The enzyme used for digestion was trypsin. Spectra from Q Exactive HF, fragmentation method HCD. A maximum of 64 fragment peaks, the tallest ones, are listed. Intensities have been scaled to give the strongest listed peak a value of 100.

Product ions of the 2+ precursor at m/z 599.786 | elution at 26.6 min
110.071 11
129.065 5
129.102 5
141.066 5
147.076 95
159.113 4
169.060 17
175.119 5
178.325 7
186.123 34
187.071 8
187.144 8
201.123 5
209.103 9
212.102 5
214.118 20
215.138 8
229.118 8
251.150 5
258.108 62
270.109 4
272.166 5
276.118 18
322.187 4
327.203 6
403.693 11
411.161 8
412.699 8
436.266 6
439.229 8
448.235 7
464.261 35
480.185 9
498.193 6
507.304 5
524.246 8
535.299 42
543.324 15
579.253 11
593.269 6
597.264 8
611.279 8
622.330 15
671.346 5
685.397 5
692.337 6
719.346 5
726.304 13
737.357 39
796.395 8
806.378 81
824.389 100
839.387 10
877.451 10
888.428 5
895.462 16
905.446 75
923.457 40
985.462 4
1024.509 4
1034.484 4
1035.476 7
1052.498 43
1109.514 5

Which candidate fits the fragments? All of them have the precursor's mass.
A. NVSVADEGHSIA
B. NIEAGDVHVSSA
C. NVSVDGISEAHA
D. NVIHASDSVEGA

D: NVIHASDSVEGA. Looking at matched b and y ions, we get 3 for A, 1 for B, 3 for C and 14 for D.

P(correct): 0.99
Ion assignments:
110.07  imm. H
129.07  y2-H2O
147.08  y2
169.06  internal-EG-H2O
186.12  a2
187.07  internal-EG
201.12  internal-VE-CO
209.10  internal-HA
214.12  b2
229.12  internal-VE
251.15  internal-IH
258.11  y3-H2O
276.12  y3
322.19  internal-IHA
327.20  b3
403.69  b8-H2O^2+
411.16  internal-HASD
412.70  b8^2+
436.27  a4
464.26  b4
507.30  a5
535.30  b5
622.33  b6
719.35  b7-H2O
737.36  b7
796.40  a8
806.38  b8-H2O
824.39  b8
895.46  a9
905.45  b9-H2O
923.46  b9
985.46  y10
1024.51  a10
1034.48  b10-H2O
1035.48  b10-NH3
1052.50  b10
1109.51  b11